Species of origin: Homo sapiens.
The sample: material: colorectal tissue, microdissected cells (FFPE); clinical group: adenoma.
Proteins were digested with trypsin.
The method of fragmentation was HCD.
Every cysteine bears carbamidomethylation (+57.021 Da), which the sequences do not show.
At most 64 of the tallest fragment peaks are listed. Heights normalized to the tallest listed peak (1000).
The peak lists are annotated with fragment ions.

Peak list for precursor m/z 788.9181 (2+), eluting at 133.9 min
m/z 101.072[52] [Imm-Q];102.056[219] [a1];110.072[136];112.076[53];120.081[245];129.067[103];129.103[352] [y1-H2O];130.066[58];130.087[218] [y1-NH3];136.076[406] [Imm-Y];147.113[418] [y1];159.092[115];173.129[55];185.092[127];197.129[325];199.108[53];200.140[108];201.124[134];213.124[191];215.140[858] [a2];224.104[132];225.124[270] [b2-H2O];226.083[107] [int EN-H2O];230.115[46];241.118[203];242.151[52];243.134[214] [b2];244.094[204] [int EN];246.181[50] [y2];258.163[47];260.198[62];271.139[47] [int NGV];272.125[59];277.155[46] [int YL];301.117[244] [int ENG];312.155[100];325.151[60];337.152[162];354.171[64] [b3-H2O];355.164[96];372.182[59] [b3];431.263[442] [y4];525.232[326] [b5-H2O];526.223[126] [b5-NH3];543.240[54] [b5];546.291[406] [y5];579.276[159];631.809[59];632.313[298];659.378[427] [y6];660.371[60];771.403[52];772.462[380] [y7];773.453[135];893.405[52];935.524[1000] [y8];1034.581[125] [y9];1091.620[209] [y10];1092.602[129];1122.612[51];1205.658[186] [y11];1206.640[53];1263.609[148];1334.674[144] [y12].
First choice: EIENGVYLIN[Deamidated]GQVK [0.99]
Formula: C70H113N17O24; Theoretical neutral mass: 1575.8144 Da; Error: +4.6 ppm; Protein: Protein odr-4 homolog (ODR4, Q5SWX8); Protein positions: 214-227; Order not shown by the fragments: E1-I2, G11-Q12